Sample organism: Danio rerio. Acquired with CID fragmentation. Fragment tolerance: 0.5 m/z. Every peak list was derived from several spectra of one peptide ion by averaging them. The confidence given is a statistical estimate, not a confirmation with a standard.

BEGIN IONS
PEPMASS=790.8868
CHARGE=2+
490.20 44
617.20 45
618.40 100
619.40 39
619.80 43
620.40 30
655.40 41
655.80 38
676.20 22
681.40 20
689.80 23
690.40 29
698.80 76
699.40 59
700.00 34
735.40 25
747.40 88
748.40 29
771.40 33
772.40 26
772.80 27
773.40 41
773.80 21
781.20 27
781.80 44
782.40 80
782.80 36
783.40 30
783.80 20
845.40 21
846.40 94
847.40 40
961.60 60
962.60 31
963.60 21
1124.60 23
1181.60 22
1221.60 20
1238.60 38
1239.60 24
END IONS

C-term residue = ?
R = arginine.

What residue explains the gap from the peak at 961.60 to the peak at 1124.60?
The spacing of 163.00 matches tyrosine (Y), whose residue mass is 163.06.

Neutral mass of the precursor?
Mass (neutral) 1579.759 Da, computed as (m/z − 1.00728) × 2.

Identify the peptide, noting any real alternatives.
1) ALSAGGYDVEKNNSR, secure, 99%

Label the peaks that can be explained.
y4 490.20, y5 618.40, y6 747.40, y7 846.40, y8 961.60, y9 1124.60, y10 1181.60, y11 1238.60, y11++ 619.80, y12++ 655.40, y13++ 698.80, b8 735.40, y11-NH3 1221.60, y13-H2O++ 689.80, precursor-H2O++ 781.80, y5 isotope 619.40, y6 isotope 748.40, y7 isotope 847.40, y8 isotope 962.60, y11 isotope 1239.60

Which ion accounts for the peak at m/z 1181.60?
m/z 1181.60 = y10; the last 10 residues (GYDVEKNNSR), charge 1+.

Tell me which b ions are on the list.
b8.